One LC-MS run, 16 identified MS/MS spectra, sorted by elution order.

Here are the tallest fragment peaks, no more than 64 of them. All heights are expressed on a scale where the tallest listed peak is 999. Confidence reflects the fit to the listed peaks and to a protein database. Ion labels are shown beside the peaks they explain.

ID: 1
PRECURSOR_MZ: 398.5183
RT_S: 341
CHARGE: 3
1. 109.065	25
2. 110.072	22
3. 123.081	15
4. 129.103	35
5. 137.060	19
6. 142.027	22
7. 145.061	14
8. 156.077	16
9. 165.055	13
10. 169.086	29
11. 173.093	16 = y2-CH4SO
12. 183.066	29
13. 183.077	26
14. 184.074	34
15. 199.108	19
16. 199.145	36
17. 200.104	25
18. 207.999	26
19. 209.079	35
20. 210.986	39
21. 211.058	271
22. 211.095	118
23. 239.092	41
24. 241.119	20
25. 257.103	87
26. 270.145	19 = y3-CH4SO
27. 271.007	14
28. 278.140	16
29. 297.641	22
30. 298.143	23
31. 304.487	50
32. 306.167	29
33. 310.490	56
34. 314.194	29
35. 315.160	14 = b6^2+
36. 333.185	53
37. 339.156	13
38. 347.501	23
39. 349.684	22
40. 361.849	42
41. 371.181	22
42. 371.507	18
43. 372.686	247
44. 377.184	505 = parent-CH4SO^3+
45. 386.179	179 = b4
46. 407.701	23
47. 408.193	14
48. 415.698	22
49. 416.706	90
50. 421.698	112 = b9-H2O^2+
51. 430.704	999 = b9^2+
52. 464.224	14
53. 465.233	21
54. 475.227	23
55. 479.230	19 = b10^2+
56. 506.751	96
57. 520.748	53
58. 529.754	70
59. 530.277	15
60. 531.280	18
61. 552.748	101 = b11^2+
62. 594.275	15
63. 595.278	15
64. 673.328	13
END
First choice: GGRDSRSGSPM(ox)A (fairly high)
Precursor mass error: +6.3 ppm | Species: Mus musculus

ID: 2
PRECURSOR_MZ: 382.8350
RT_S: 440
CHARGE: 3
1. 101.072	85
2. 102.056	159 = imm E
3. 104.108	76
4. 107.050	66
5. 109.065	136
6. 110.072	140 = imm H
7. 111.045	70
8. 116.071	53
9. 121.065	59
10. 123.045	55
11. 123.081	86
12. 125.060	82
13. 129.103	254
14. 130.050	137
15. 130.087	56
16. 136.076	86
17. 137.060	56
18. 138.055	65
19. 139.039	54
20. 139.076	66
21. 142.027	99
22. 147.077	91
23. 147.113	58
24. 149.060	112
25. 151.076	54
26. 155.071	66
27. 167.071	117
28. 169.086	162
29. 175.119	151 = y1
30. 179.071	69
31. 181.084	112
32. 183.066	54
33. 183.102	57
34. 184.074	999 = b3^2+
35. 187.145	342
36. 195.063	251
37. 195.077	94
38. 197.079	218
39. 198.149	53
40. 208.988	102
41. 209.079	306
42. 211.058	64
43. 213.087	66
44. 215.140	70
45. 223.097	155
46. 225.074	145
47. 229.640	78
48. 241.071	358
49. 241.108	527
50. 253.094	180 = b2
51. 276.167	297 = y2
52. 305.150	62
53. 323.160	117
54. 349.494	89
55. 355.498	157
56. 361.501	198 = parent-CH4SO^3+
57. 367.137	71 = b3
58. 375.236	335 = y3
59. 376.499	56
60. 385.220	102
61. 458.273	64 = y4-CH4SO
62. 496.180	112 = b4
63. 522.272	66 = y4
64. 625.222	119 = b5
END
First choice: DHNEEM(ox)VTR (high)
Precursor mass error: +5.3 ppm | Species: Mus musculus

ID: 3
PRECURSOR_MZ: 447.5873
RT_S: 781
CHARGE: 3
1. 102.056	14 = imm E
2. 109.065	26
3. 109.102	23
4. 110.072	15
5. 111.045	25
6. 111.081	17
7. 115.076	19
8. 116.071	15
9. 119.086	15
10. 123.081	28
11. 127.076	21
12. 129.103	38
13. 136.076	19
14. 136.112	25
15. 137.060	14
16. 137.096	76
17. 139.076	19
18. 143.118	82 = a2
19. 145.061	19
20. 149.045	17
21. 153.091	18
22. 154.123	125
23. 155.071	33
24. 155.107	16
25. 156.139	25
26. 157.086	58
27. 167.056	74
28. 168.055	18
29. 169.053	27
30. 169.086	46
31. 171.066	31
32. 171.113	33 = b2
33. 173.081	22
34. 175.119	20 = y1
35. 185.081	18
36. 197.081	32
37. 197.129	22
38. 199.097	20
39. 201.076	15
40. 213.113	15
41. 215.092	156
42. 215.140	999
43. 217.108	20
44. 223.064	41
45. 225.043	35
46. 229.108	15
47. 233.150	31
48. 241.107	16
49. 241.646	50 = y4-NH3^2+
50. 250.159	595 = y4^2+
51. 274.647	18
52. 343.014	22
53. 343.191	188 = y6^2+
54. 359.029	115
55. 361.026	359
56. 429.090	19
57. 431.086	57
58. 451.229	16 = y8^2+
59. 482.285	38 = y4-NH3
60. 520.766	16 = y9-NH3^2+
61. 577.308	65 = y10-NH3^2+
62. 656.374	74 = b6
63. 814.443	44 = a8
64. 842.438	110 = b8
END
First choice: AVLRTDGEPRAR (fairly high)
Precursor mass error: +6.0 ppm | Species: Mus musculus

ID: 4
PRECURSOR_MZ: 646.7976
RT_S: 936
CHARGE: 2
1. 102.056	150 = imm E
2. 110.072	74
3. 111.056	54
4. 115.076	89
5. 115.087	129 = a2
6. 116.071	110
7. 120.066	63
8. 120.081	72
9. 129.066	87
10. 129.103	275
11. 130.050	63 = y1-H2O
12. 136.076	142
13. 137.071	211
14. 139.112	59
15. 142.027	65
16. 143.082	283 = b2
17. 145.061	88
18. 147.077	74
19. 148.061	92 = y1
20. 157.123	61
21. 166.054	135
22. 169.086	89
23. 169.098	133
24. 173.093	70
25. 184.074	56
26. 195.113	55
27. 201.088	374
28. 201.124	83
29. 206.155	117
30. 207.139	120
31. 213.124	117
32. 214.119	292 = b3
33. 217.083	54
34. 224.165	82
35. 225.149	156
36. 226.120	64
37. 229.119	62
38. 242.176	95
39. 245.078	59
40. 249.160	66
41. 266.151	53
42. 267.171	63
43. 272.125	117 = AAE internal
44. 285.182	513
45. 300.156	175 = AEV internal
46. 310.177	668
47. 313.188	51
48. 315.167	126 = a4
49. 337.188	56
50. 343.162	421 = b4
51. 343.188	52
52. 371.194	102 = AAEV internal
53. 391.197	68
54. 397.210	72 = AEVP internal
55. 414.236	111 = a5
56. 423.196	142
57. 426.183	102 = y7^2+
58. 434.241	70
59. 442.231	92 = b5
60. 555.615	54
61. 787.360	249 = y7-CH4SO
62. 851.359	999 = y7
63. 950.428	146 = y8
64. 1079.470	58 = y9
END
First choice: AAAEVPSRDTM(ox)E (fairly high)
Precursor mass error: +7.1 ppm | Species: Mus musculus

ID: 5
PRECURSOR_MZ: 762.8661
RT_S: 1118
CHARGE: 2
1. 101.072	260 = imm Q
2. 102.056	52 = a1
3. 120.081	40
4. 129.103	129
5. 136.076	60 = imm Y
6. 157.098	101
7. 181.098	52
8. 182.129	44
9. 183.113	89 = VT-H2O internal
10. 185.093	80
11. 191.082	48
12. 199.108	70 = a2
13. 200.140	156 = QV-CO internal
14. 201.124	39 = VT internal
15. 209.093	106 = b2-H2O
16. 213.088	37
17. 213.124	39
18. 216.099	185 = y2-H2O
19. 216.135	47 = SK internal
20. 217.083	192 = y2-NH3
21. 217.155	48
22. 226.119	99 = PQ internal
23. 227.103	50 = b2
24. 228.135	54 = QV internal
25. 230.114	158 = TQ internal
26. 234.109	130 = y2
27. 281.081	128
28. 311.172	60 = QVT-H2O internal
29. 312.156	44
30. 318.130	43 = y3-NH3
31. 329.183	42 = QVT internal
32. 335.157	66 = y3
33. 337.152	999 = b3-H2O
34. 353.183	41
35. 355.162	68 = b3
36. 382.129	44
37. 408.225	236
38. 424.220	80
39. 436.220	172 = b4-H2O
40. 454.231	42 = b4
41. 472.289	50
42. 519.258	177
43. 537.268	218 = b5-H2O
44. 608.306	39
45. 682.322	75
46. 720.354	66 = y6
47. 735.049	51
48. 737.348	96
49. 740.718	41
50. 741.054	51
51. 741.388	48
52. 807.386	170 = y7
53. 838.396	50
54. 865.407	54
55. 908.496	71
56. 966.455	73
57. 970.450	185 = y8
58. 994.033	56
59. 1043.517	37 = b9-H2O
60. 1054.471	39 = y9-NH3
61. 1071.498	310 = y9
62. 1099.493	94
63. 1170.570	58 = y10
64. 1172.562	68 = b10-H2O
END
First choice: EPQVTYSKQETQS (high)
Precursor mass error: +4.8 ppm | Species: Mus musculus

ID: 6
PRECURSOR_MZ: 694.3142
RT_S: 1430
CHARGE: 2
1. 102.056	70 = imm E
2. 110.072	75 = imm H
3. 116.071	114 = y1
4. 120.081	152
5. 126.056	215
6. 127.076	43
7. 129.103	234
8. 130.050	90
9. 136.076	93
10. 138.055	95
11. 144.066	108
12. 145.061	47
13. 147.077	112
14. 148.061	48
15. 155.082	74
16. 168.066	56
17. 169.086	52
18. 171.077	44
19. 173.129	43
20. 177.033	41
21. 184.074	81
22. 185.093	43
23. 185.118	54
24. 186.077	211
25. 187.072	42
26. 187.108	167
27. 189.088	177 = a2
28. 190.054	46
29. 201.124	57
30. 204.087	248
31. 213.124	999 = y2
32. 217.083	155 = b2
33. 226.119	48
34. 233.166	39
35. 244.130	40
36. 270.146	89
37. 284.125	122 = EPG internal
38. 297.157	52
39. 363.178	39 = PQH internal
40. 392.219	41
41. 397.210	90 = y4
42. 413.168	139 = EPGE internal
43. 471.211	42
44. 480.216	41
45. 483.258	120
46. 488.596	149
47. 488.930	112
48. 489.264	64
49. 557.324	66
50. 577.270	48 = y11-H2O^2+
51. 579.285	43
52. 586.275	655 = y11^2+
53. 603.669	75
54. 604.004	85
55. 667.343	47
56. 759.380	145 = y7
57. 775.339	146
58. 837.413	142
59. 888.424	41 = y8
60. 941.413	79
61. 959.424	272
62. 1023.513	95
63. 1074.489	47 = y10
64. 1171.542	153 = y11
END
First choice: SEPGEEPQHPSPP (high)
Precursor mass error: +6.2 ppm | Species: Mus musculus

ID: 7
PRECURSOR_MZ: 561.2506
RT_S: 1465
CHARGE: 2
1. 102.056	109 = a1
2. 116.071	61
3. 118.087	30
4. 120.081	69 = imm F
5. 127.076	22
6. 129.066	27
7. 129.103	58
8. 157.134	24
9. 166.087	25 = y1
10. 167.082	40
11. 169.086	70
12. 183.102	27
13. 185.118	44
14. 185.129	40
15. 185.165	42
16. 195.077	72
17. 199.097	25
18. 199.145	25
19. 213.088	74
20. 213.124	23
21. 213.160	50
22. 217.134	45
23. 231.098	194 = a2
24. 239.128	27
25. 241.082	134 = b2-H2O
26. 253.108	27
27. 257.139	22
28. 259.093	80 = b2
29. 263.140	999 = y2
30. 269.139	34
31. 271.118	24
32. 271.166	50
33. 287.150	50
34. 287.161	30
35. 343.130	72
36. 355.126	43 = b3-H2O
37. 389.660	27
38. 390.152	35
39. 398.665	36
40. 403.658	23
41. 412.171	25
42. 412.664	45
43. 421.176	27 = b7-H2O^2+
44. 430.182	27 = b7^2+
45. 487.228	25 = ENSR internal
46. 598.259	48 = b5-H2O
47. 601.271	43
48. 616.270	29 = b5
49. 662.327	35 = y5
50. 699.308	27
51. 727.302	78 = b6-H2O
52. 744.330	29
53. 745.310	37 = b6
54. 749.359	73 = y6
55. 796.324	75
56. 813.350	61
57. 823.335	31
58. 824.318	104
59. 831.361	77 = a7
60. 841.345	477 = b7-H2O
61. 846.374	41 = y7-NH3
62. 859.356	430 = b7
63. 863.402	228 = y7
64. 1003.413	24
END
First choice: EENSRENPF (high)
Precursor mass error: +7.2 ppm | Species: Mus musculus

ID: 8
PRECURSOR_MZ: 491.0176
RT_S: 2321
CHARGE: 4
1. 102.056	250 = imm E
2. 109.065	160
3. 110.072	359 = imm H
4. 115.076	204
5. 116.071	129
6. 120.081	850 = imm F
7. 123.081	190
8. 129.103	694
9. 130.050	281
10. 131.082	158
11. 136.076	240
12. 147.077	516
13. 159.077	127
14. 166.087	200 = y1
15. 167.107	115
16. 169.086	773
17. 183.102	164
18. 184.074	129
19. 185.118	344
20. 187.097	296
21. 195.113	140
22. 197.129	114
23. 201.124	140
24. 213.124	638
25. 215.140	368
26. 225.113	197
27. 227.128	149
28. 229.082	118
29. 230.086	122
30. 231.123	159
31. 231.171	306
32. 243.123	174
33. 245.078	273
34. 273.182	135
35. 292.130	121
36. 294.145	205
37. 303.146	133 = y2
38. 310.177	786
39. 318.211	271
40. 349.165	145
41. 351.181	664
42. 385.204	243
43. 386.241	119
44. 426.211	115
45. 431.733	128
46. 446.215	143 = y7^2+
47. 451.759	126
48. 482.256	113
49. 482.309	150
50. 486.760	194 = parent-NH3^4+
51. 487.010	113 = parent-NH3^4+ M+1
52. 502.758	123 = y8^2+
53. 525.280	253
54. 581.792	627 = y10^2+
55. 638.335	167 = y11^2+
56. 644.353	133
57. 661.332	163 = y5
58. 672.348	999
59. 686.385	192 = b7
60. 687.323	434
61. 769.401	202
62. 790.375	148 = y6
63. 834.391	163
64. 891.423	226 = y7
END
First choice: KVKGDGTISAITEKETHF (fairly high)
Precursor mass error: +7.5 ppm | Species: Mus musculus

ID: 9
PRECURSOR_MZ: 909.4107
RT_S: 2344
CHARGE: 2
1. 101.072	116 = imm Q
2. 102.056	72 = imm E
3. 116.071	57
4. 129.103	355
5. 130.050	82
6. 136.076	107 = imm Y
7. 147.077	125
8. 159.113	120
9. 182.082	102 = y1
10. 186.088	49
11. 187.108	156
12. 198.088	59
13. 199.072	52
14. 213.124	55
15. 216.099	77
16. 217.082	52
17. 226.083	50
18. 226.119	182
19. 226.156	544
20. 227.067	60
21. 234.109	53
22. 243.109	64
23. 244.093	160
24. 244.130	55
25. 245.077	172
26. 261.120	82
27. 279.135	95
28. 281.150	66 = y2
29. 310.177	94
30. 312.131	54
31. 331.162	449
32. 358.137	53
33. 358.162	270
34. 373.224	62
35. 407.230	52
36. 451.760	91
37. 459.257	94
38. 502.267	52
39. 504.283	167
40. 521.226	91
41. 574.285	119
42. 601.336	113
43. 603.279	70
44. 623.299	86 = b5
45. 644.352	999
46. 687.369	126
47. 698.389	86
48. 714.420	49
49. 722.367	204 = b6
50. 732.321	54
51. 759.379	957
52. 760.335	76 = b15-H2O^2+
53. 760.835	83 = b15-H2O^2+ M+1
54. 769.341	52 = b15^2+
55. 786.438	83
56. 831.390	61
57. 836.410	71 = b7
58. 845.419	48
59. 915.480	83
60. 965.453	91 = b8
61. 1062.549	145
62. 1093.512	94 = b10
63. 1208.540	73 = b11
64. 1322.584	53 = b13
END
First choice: GYRM(ox)VVNEGADGGQSVY (fairly high)
Precursor mass error: +1.0 ppm | Species: Mus musculus

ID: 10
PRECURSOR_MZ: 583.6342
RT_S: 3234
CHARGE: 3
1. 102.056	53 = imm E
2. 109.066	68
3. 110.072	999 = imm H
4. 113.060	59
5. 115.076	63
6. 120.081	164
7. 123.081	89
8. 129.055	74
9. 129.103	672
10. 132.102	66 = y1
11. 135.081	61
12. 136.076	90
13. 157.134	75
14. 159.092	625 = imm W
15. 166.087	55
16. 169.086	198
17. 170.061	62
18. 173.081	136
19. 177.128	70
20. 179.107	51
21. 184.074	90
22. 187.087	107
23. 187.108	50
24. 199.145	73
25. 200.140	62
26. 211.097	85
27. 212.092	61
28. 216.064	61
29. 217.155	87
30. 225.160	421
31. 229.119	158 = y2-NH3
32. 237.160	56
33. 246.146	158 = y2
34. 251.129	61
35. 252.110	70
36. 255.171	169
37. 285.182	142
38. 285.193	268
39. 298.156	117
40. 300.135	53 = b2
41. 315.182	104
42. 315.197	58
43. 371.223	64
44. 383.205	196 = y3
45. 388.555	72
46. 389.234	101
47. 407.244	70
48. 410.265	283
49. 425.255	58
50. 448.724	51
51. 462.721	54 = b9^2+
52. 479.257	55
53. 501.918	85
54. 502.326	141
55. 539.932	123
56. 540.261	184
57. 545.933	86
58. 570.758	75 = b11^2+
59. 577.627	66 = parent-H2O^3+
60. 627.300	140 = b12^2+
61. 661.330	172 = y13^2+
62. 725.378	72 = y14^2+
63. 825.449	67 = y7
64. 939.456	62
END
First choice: (ac)-AWKSGGASHSELIHNL (high)
Precursor mass error: +9.5 ppm | Species: Mus musculus

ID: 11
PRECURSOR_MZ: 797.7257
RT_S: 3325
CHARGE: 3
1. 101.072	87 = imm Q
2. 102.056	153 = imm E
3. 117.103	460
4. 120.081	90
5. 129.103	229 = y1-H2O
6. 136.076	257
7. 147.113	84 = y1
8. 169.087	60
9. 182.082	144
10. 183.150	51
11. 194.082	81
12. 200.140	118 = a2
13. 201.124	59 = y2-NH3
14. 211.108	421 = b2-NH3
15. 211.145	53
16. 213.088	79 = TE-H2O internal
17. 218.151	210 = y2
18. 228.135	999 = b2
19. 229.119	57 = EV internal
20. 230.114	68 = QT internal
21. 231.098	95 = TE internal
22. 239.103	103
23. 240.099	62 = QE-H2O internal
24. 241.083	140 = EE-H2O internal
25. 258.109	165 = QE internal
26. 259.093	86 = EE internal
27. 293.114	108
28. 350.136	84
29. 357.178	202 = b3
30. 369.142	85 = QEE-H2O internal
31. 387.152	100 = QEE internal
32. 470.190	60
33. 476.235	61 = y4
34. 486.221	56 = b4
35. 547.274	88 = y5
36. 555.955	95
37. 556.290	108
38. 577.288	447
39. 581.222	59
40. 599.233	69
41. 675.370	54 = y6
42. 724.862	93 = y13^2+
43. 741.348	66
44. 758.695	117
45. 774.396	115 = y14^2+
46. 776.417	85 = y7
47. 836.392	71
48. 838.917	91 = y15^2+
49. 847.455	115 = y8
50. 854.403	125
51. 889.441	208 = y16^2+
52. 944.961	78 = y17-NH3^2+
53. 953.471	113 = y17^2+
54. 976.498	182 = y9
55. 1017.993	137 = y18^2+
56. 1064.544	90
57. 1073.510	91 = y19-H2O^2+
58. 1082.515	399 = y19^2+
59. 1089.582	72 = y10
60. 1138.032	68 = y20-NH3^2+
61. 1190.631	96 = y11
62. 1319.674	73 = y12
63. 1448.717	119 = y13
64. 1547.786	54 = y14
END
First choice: VQEEQTEVEETIEATKAEEAK (high)
Precursor mass error: +9.0 ppm | Species: Mus musculus

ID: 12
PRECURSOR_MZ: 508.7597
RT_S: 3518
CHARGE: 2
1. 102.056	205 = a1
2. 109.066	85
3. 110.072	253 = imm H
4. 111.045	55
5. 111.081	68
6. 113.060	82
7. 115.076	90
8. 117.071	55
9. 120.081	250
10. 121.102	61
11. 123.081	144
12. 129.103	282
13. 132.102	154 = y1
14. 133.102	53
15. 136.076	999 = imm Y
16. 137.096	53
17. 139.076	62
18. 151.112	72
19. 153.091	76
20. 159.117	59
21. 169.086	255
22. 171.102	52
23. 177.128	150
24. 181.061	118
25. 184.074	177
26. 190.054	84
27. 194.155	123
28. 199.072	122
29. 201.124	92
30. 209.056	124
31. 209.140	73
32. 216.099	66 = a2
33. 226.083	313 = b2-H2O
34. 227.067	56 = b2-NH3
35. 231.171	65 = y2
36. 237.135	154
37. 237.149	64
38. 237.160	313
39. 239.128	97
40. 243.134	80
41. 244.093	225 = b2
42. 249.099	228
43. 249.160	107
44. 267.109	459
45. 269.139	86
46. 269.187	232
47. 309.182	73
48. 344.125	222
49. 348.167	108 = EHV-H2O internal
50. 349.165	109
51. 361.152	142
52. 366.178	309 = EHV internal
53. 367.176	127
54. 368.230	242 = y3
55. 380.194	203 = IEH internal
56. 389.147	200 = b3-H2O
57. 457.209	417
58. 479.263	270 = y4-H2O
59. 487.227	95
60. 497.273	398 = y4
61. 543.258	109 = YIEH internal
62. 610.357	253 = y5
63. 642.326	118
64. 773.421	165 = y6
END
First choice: ENYIEHVL (high)
Precursor mass error: +7.3 ppm | Species: Mus musculus

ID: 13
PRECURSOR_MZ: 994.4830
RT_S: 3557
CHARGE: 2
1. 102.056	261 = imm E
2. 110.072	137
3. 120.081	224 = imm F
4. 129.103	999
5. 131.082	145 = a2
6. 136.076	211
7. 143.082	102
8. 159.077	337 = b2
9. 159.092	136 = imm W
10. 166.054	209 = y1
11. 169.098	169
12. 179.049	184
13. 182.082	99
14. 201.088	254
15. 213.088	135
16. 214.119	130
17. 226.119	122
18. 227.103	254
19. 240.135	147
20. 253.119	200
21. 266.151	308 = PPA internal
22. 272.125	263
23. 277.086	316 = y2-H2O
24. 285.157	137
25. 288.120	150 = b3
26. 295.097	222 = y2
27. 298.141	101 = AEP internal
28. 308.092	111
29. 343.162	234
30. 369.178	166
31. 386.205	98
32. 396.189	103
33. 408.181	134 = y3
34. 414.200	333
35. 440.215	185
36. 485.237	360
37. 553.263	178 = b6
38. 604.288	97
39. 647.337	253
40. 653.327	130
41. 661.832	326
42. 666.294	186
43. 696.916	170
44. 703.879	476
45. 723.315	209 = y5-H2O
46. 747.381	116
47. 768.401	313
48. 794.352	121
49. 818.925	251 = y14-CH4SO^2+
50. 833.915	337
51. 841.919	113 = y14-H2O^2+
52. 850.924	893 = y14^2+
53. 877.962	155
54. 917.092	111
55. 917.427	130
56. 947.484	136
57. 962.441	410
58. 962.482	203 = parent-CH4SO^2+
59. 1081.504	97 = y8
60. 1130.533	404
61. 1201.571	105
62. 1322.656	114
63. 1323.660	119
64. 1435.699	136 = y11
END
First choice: SAEPPAPKEPKDWFIEM(ox) (fairly high)
Precursor mass error: +5.9 ppm | Species: Mus musculus

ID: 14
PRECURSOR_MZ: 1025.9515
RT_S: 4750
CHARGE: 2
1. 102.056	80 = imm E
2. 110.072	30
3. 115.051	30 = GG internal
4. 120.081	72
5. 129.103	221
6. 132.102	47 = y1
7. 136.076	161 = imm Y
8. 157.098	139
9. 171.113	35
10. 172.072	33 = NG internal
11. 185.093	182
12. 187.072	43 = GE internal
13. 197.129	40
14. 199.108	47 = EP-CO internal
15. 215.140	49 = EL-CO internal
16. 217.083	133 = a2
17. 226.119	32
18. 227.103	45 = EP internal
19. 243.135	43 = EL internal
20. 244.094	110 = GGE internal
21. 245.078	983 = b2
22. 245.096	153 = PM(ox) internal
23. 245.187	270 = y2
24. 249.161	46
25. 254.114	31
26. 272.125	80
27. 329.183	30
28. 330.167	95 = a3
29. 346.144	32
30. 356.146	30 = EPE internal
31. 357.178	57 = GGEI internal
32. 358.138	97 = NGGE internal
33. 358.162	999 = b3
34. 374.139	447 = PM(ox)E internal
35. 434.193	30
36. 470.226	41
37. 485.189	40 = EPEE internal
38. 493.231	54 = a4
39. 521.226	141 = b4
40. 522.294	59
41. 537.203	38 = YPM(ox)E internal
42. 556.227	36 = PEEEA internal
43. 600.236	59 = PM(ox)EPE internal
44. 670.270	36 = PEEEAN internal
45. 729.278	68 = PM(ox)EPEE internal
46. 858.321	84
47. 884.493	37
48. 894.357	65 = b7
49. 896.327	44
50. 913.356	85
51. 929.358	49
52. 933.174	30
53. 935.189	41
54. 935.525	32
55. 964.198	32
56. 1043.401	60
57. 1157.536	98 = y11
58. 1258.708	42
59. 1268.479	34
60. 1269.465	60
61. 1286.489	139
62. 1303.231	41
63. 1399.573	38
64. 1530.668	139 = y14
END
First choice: DELYPM(ox)EPEEEANGGEIL (fairly high)
Precursor mass error: +7.8 ppm | Species: Mus musculus

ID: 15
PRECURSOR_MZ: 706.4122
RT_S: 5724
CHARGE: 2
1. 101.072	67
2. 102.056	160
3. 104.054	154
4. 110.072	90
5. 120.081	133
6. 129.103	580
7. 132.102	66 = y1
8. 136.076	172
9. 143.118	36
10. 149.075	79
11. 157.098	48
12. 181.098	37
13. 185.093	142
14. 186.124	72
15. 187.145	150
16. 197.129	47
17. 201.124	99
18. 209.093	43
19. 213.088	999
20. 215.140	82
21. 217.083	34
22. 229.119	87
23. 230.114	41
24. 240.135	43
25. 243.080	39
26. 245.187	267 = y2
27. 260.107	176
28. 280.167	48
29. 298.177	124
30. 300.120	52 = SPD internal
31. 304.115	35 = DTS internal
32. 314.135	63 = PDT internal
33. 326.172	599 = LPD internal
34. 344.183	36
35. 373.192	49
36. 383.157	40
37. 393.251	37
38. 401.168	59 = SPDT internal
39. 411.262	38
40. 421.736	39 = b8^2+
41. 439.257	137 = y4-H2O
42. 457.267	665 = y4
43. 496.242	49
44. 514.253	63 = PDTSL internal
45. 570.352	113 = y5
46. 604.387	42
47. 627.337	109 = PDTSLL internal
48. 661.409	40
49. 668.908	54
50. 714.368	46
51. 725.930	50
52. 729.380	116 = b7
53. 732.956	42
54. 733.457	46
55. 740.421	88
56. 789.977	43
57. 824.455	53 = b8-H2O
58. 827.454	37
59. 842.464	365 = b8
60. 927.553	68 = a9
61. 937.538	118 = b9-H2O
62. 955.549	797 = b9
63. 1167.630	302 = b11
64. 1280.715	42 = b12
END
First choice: KSPDTSLLLPDLL (fairly high)
Precursor mass error: +9.1 ppm | Species: Mus musculus

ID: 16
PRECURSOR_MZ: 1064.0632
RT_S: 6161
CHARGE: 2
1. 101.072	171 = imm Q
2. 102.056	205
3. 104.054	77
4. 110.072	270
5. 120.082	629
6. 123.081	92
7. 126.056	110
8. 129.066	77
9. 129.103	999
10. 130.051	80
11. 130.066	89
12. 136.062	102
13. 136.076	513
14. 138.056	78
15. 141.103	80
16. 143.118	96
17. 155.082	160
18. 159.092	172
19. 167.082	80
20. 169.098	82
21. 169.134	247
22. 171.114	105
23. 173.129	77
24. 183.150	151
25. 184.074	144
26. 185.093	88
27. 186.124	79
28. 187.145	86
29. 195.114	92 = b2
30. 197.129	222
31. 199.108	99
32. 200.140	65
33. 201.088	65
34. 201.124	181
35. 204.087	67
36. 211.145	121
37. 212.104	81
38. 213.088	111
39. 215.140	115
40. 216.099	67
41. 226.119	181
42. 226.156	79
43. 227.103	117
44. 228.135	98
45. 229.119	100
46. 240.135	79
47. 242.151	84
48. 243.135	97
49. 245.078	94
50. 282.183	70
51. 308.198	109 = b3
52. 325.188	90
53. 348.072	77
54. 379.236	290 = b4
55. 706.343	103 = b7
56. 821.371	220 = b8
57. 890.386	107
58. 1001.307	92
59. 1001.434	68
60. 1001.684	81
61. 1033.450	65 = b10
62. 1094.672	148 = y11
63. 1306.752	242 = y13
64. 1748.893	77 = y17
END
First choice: PPLAPDDDPDAPAAQLARALL (fairly high)
Precursor mass error: +5.2 ppm | Species: Mus musculus

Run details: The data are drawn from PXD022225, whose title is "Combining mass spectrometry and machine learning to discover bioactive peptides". The sample under study is from Mus musculus. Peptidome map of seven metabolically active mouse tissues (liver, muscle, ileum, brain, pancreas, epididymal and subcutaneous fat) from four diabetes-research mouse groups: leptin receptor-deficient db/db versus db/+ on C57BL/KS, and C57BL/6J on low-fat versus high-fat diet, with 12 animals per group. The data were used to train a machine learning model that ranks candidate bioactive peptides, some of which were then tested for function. Sample details: material: brain; strain: C57BL/KS; genotype: Lepr db/+; health: lean control; time: age 15 weeks. No protease was added before measurement. Tandem mass spectra were obtained by HCD.